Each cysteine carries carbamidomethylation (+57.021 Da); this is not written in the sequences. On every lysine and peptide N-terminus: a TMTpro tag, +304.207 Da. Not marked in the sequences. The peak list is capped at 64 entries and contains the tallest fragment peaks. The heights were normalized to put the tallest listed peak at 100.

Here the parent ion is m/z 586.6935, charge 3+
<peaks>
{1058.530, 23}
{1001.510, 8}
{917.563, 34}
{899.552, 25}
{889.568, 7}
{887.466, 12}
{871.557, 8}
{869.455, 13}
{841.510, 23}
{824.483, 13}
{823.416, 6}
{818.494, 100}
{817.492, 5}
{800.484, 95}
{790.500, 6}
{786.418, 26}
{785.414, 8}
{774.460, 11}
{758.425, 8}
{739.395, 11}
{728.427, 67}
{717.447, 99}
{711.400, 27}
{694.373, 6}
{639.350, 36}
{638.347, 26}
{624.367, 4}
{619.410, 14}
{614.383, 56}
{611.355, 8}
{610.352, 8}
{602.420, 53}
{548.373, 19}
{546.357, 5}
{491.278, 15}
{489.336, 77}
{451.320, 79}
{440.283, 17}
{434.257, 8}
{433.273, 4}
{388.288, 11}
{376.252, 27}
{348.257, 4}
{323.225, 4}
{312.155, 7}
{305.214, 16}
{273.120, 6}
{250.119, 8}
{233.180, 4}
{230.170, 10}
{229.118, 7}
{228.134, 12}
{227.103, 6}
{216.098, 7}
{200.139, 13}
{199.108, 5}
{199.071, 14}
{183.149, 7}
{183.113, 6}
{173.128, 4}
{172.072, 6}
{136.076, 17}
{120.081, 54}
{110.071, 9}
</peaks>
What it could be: {"AIIDTVINYK": "99%"}
Modified residues: only the fixed ones; Molecular formula: C69[13C]14H138N14[15N]4O22; Monoisotopic mass: 1757.0584 Da; Mass error: +0.1 ppm; Backbone bonds with an ion: 9 of 9; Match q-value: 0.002; Precursor neutral mass: 1757.059 Da; Termini: one end was not made by the enzyme
What each peak is: 818.494: b5, 717.447: b4, 800.484: b5-H2O, 451.320: y1, 489.336: b2, 728.427: y3, 614.383: y2, 602.420: b3, 917.563: b6, 711.400: y3-NH3, 376.252: b1, 899.552: b6-H2O, 841.510: y4, 136.076: Y immonium, 305.214: whole tag, 200.139: int. IN-CO, 824.483: y4-NH3, 228.134: int. IN, 229.118: int. ID, 889.568: a6, 790.500: a5, 348.257: a1

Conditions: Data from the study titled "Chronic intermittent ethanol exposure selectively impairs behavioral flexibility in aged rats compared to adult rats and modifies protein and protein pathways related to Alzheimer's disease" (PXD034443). In terms of species, the sample is from Rattus norvegicus. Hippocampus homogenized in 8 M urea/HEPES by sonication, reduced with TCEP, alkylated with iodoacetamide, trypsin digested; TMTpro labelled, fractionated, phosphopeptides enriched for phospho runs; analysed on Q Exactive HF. Experimental condition: material: hippocampus; time: young adult (8 weeks old at start); tmt mix: ethanol gavage and water gavage rats; fraction: 14. Cleaved with trypsin. These spectra were measured on Q Exactive HF.